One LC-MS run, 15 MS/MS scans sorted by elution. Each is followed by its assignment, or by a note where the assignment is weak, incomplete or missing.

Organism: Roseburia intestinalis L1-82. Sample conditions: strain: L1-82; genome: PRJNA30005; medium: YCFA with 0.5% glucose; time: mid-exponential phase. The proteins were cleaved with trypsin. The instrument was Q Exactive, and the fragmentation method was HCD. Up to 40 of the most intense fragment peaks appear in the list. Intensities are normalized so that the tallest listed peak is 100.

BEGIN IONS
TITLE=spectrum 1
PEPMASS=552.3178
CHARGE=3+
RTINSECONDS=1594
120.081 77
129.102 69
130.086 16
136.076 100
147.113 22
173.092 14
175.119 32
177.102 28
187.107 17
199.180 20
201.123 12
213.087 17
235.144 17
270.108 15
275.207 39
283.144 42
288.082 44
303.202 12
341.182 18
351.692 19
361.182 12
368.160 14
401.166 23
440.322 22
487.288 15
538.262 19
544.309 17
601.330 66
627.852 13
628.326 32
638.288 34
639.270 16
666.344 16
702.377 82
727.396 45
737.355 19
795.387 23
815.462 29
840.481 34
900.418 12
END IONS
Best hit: (+57.02)-DDIKVVILTGGPDKK (moderate, 65%) / another sequence or form (very weak, 35%)
Observed mass: 1653.932 Da
Explained peaks: 147.113 (y1), 275.207 (y2), 487.288 (y4), 544.309 (y5), 601.330 (y6), 702.377 (y7), 351.692 (y7++), 815.462 (y8), 288.082 (b2), 401.166 (b3), 628.326 (b5), 727.396 (b6), 840.481 (b7), 129.102 (y1-H2O), 130.086 (y1-NH3), 187.107 (y3-NH3++), 235.144 (y4-H2O++), 213.087 (internal PD), 270.108 (internal GPD), 341.182 (internal PDK), 440.322 (internal IKVV)

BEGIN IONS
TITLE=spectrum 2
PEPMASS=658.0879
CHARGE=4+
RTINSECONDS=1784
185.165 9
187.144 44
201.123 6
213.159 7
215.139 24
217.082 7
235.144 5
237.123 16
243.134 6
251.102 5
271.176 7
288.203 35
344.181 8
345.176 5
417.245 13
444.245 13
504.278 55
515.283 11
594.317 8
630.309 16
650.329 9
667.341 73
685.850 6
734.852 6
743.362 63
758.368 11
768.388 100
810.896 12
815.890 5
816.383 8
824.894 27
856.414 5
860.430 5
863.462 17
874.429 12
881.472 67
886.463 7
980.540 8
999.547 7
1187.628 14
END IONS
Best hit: KSEVADQKIEGNADYVLTYSEIR isolated at M+1 (very strong, 99%)
Elemental formula: C114H182N30O41; Cleavages seen: 17 of 22; Protein's organism: Roseburia intestinalis; Observed mass: 2628.322 Da (M+1 peak)
Explained peaks: 288.203 (y2), 417.245 (y3), 504.278 (y4), 667.341 (y5), 768.388 (y6), 881.472 (y7), 980.540 (y8), 345.176 (b3), 444.245 (b4), 515.283 (b5), 630.309 (b6), 758.368 (b7), 886.463 (b8), 999.547 (b9), 650.329 (b12++), 685.850 (b13++), 743.362 (b14++), 824.894 (b15++), 874.429 (b16++), 271.176 (y2-NH3), 863.462 (y7-H2O), 734.852 (b14-NH3++), 815.890 (b15-H2O++), 816.383 (b15-NH3++), 185.165 (internal VL-CO), 187.144 (internal LT-CO), 213.159 (internal VL), 215.139 (internal LT), 217.082 (internal SE), 243.134 (internal IE), 251.102 (internal YS)

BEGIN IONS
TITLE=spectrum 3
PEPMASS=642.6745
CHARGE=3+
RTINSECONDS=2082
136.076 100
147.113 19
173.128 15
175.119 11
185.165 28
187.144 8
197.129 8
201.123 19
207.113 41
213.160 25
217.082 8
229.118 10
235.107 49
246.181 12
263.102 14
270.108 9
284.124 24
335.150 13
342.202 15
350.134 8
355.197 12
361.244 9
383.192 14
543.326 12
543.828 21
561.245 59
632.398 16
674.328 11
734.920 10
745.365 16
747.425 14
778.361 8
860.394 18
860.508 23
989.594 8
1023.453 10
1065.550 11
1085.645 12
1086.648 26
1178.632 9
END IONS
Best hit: ISEMKDM(+15.99)TILDTGLTIK isolated at M+1 (weak, 55%) / ISEM(+15.99)KDMTILDTGLTIK isolated at M+1 (very weak, 30%)
The fragments leave the site open.
Observed mass: 1925.002 Da (M+1 peak)
Explained peaks (first sequence): 147.113 (y1), 361.244 (y3), 632.398 (y6), 747.425 (y7), 860.508 (y8), 201.123 (b2), 173.128 (a2)

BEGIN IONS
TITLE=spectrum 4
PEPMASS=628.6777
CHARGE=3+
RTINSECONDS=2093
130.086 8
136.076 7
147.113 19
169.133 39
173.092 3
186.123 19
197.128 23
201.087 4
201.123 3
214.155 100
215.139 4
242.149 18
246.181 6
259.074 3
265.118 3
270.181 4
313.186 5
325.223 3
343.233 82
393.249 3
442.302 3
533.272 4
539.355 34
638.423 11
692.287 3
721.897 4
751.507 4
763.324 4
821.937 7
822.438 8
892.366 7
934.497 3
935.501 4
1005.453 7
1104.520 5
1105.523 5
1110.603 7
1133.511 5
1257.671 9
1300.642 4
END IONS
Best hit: (+57.02)-AIAEGKFDDEIVPVPVK (moderate, 75%) / another sequence or form (very weak, 25%)
Observed mass: 1883.011 Da
Explained peaks: 147.113 (y1), 246.181 (y2), 343.233 (y3), 442.302 (y4), 539.355 (y5), 270.181 (y5++), 638.423 (y6), 751.507 (y7), 1110.603 (y10), 1257.671 (y11), 721.897 (y13++), 821.937 (y15++), 242.149 (b2), 313.186 (b3), 1133.511 (b10), 130.086 (y1-NH3), 325.223 (y3-H2O), 214.155 (a2), 169.133 (internal VP-CO), 173.092 (internal AE-CO), 186.123 (internal GK), 197.128 (internal VP), 201.087 (internal AE), 393.249 (internal VPVP), 822.438 (y15++ M+1)

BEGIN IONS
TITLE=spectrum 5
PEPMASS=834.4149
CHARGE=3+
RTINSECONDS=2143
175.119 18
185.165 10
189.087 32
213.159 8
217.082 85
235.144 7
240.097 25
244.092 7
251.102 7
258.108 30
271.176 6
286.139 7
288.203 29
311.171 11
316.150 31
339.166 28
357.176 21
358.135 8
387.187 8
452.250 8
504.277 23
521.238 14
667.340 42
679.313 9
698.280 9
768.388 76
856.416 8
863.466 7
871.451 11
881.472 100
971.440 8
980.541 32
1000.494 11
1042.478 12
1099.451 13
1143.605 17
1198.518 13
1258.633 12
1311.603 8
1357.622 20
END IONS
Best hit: SEVADQKIEGNADYVLTYSEIR isolated at M+1 (very strong, 99%)
Elemental formula: C108H170N28O40; Cleavages seen: 14 of 21; Protein's organism: Roseburia intestinalis; Observed mass: 2500.223 Da (M+1 peak)
Explained peaks: 175.119 (y1), 288.203 (y2), 504.277 (y4), 667.340 (y5), 768.388 (y6), 881.472 (y7), 980.541 (y8), 1143.605 (y9), 1258.633 (y10), 217.082 (b2), 316.150 (b3), 387.187 (b4), 871.451 (b8), 1000.494 (b9), 1357.622 (b13), 679.313 (b13++), 271.176 (y2-NH3), 863.466 (y7-H2O), 189.087 (a2), 185.165 (internal VL-CO), 213.159 (internal VL), 244.092 (internal DQ), 251.102 (internal YS), 286.139 (internal VAD), 358.135 (internal GNAD)

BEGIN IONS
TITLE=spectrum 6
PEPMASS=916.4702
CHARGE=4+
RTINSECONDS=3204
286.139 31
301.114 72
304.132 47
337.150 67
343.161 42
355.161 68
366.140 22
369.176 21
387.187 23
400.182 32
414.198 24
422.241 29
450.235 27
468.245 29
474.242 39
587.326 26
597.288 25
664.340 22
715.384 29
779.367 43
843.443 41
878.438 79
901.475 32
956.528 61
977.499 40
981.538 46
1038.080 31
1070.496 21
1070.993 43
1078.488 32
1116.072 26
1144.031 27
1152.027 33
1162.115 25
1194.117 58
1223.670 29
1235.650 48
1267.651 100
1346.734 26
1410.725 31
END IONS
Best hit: EVGSLELNDAVFGVEVNEHLVHM(+15.99)AVLQQLANNR isolated at M+2 (moderate, 80%) / EVGSLELN(+0.98)DAVFGVEVNEHLVHM(+15.99)AVLQQLANNR isolated at M+1 (very weak, 10%)
Deamidation and a 13C precursor both add about 1 Da.
Protein's organism: Roseburia intestinalis; Observed mass: 3661.852 Da (M+2 peak)
Explained peaks (first sequence): 474.242 (y4), 587.326 (y5), 715.384 (y6), 843.443 (y7), 956.528 (y8), 1410.725 (y12), 1116.072 (y19++), 1194.117 (y21++), 1267.651 (y22++), 286.139 (b3), 1346.734 (y12-CH4SO), 1162.115 (y21-CH4SO++), 1235.650 (y22-CH4SO++), 355.161 (b4-H2O), 468.245 (b5-H2O), 597.288 (b6-H2O), 301.114 (internal NDA), 343.161 (internal LND), 387.187 (internal GSLE), 400.182 (internal NDAV), 414.198 (internal LNDA)

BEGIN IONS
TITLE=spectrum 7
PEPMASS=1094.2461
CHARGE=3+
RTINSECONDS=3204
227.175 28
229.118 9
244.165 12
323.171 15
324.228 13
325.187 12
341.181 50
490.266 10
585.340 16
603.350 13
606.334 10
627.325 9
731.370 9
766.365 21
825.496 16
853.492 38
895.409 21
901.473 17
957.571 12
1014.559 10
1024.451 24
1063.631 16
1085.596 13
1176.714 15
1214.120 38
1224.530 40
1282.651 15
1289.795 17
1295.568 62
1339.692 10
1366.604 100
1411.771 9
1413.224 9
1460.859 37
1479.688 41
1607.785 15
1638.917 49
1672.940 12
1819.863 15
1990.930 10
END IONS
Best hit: LLAGTFLHPILIGNPDKIAAEAEEC(+57.02)GFNIR isolated at M+1 (very strong, 99%)
Elemental formula: C148H235N39O43S; Cleavages seen: 17 of 29; Protein's organism: Roseburia intestinalis; Observed mass: 3279.716 Da (M+1 peak)
Explained peaks: 606.334 (y5), 766.365 (y6), 895.409 (y7), 1024.451 (y8), 1224.530 (y10), 1295.568 (y11), 1366.604 (y12), 1479.688 (y13), 1607.785 (y14), 1819.863 (y16), 1990.930 (y18), 1214.120 (y22++), 1282.651 (y23++), 227.175 (b2), 603.350 (b6), 853.492 (b8), 1063.631 (b10), 1176.714 (b11), 1289.795 (b12), 1460.859 (b14), 1672.940 (b16), 957.571 (b18++), 585.340 (b6-H2O), 825.496 (a8), 324.228 (internal PIL), 341.181 (internal PDK)

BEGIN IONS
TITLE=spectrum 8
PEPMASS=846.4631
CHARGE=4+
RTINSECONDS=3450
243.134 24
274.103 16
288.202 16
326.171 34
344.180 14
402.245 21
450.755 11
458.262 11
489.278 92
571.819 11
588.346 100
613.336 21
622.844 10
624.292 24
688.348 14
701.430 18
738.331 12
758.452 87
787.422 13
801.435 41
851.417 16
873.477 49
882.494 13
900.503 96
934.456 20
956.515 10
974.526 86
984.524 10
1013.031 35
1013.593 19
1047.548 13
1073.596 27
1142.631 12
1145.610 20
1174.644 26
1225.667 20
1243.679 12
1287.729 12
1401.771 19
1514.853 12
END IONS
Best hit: LTDKTELVIETLGGMQHLNLTVTDGLVSNIR isolated at M+2 (very strong, 99%)
Elemental formula: C146H250N40O49S; Cleavages seen: 22 of 30; Protein's organism: Roseburia intestinalis; Observed mass: 3381.823 Da (M+2 peak)
Explained peaks: 288.202 (y2), 402.245 (y3), 489.278 (y4), 588.346 (y5), 701.430 (y6), 758.452 (y7), 873.477 (y8), 974.526 (y9), 1073.596 (y10), 1174.644 (y11), 1287.729 (y12), 1401.771 (y13), 1514.853 (y14), 984.524 (y18++), 1013.031 (y19++), 458.262 (b4), 688.348 (b6), 801.435 (b7), 900.503 (b8), 450.755 (b8++), 1013.593 (b9), 1142.631 (b10), 571.819 (b10++), 1243.679 (b11), 1047.548 (b19++), 956.515 (y9-H2O), 882.494 (b8-H2O), 1225.667 (b11-H2O), 613.336 (b11-H2O++), 1145.610 (b21-H2O++), 243.134 (internal EL), 274.103 (internal TDG), 326.171 (internal TEL-H2O), 344.180 (internal TEL)

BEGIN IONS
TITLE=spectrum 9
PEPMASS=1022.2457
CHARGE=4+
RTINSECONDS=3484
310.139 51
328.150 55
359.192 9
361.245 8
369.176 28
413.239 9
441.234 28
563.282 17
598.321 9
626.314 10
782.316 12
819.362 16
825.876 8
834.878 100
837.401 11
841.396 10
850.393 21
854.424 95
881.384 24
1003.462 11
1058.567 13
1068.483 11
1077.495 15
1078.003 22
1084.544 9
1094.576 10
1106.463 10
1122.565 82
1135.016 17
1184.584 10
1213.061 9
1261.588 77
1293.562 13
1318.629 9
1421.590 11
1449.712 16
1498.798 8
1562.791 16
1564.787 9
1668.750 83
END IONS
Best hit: KIPM(+15.99)FNFEVPTELPGVDSGILDPRDTYADASEWETK isolated at M+2 (strong, 90%)
Elemental formula: C183H275N43O61S; Cleavages seen: 9 of 35; Protein's organism: Roseburia intestinalis; Observed mass: 4084.954 Da (M+2 peak)
Explained peaks: 563.282 (y4), 850.393 (y7), 1668.750 (y14), 834.878 (y14++), 1077.495 (y19++), 1135.016 (y20++), 1213.061 (y22++), 1261.588 (y23++), 841.396 (y23+++), 1122.565 (b9), 1449.712 (b12), 1562.791 (b13), 359.192 (y3-H2O), 825.876 (y14-H2O++), 1058.567 (b9-CH4SO), 1498.798 (b13-CH4SO), 1094.576 (a9), 310.139 (internal PTE-H2O), 328.150 (internal PTE), 369.176 (internal PGVD), 441.234 (internal PTEL), 782.316 (internal PM(+15.99)FNFE), 1078.003 (y19++ M+1)

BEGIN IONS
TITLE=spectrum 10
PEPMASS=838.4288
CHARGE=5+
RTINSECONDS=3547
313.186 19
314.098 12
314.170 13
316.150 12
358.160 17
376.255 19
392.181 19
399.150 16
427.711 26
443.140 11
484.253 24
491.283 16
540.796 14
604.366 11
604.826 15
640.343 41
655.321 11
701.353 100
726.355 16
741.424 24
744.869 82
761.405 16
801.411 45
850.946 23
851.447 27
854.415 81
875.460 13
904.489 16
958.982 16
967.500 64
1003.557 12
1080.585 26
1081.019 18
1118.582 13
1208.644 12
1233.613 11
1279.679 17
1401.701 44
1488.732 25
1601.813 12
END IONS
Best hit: IGHFAEAQILQALEIDYIDESEVLSPADDVYHIDKTK isolated at M+2 (very strong, 99%)
Elemental formula: C188H289N45O63; Cleavages seen: 23 of 36; Protein's organism: Roseburia intestinalis; Observed mass: 4187.108 Da (M+2 peak)
Explained peaks: 376.255 (y3), 491.283 (y4), 604.366 (y5), 741.424 (y6), 904.489 (y7), 1003.557 (y8), 1118.582 (y9), 1233.613 (y10), 1401.701 (y12), 701.353 (y12++), 1488.732 (y13), 744.869 (y13++), 1601.813 (y14), 801.411 (y14++), 850.946 (y15++), 958.982 (y17++), 1081.019 (y19++), 655.321 (b6), 726.355 (b7), 854.415 (b8), 427.711 (b8++), 967.500 (b9), 484.253 (b9++), 1080.585 (b10), 540.796 (b10++), 1208.644 (b11), 604.826 (b11++), 1279.679 (b12), 640.343 (b12++), 761.405 (b14++), 875.460 (b16++), 313.186 (internal AQI), 314.170 (internal ALE), 316.150 (internal SEV), 358.160 (internal EID), 392.181 (internal IDY), 399.150 (internal PADD), 851.447 (y15++ M+1)

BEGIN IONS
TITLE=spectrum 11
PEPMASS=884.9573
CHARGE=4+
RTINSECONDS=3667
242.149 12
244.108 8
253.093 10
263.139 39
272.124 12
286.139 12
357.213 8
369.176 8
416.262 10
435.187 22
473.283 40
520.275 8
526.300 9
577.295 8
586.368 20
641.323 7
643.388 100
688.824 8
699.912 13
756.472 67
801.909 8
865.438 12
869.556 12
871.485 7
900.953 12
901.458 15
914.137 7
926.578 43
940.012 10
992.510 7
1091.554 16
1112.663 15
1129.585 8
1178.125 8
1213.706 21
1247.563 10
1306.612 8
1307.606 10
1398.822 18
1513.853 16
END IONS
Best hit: YVGDITFTHFDNVFHDLN(+0.98)GKTWGIIGLGAIGR isolated at M+2 (strong, 90%)
Elemental formula: C164H240N42O46; Cleavages seen: 15 of 31; Protein's organism: Roseburia intestinalis; Observed mass: 3535.800 Da (M+2 peak)
Explained peaks: 416.262 (y4), 473.283 (y5), 586.368 (y6), 643.388 (y7), 756.472 (y8), 869.556 (y9), 926.578 (y10), 1112.663 (y11), 1213.706 (y12), 1398.822 (y14), 699.912 (y14++), 1513.853 (y15), 871.485 (y17++), 940.012 (y18++), 1091.554 (y30+++), 263.139 (b2), 435.187 (b4), 242.149 (internal LGA), 244.108 (internal WG), 253.093 (internal HD), 272.124 (internal VGD), 286.139 (internal GDI)

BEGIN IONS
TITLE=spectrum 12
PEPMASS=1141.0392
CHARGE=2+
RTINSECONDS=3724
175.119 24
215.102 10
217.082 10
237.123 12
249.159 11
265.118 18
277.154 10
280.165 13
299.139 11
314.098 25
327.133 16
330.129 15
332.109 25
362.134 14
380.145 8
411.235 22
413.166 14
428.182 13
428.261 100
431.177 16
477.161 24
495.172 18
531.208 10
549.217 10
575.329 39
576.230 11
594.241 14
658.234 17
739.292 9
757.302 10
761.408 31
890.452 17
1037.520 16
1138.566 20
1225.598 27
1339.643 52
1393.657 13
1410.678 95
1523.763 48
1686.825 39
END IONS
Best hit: VDDTYYIANSTFEWFPGVR isolated at M+1 (very strong, 99%)
Elemental formula: C107H146N24O32; Cleavages seen: 15 of 18; Protein's organism: Roseburia intestinalis; Observed mass: 2280.064 Da (M+1 peak)
Explained peaks: 175.119 (y1), 428.261 (y4), 575.329 (y5), 761.408 (y6), 890.452 (y7), 1037.520 (y8), 1138.566 (y9), 1225.598 (y10), 1339.643 (y11), 1410.678 (y12), 1523.763 (y13), 1686.825 (y14), 215.102 (b2), 330.129 (b3), 431.177 (b4), 594.241 (b5), 757.302 (b6), 411.235 (y4-NH3), 1393.657 (y12-NH3), 413.166 (b4-H2O), 576.230 (b5-H2O), 739.292 (b6-H2O), 217.082 (internal DT), 237.123 (internal TY-CO), 249.159 (internal YI-CO), 265.118 (internal TY), 277.154 (internal YI), 299.139 (internal YY-CO), 314.098 (internal DDT-H2O), 327.133 (internal YY), 332.109 (internal DDT), 362.134 (internal DTY-H2O), 380.145 (internal DTY), 428.182 (internal TYY), 495.172 (internal DDTY)

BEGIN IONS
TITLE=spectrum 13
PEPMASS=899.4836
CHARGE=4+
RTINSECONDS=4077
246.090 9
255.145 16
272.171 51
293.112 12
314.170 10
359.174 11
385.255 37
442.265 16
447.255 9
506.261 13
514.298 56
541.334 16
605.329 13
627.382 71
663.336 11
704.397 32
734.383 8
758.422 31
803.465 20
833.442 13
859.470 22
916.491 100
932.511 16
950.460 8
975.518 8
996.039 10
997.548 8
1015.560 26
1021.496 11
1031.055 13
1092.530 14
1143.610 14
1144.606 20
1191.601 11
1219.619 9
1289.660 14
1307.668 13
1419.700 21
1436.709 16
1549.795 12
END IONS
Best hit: YVKDVVVETADAEIAAAGIKLEYEVGTMIEIPR isolated at M+2 (very strong, 99%)
Elemental formula: C161H262N38O52S; Cleavages seen: 21 of 32; Protein's organism: Roseburia intestinalis; Observed mass: 3593.905 Da (M+2 peak)
Explained peaks: 272.171 (y2), 385.255 (y3), 514.298 (y4), 627.382 (y5), 758.422 (y6), 859.470 (y7), 916.491 (y8), 1015.560 (y9), 1144.606 (y10), 1307.668 (y11), 1436.709 (y12), 1549.795 (y13), 1031.055 (y19++), 833.442 (y31++++), 506.261 (b4), 605.329 (b5), 704.397 (b6), 803.465 (b7), 932.511 (b8), 1219.619 (b11), 1419.700 (b13), 1143.610 (b22++), 1289.660 (b24++), 255.145 (y2-NH3), 997.548 (y9-H2O), 293.112 (internal EY), 314.170 (internal DVV), 442.265 (internal VKDV)

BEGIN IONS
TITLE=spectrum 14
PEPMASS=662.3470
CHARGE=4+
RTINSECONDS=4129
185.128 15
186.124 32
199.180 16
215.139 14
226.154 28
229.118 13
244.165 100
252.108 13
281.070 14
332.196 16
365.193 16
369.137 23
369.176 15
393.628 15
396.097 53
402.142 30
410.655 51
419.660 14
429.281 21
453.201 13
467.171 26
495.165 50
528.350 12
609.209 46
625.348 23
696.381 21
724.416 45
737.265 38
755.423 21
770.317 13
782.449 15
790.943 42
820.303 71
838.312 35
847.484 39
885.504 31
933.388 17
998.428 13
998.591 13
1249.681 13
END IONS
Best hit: no reliable match
Observed mass: 2645.359 Da

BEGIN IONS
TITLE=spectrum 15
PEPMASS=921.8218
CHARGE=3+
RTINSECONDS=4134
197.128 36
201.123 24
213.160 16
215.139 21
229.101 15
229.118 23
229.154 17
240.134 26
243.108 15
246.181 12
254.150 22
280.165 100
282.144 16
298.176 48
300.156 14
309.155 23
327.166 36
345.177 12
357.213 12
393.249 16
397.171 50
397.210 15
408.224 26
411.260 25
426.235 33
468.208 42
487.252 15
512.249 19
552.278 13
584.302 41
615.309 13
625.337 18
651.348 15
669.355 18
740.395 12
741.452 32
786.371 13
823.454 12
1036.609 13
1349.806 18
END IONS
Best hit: GTVSVSGVATANNALAGGGAFAISYPVTLP isolated at M+1 (weak, 60%) / another sequence or form (weak, 40%)
Observed mass: 2762.444 Da (M+1 peak)
Explained peaks: 229.154 (y2), 345.177 (b4), 411.260 (y4-H2O), 240.134 (b3-H2O), 327.166 (b4-H2O), 426.235 (b5-H2O), 669.355 (b8-H2O), 740.395 (b9-H2O)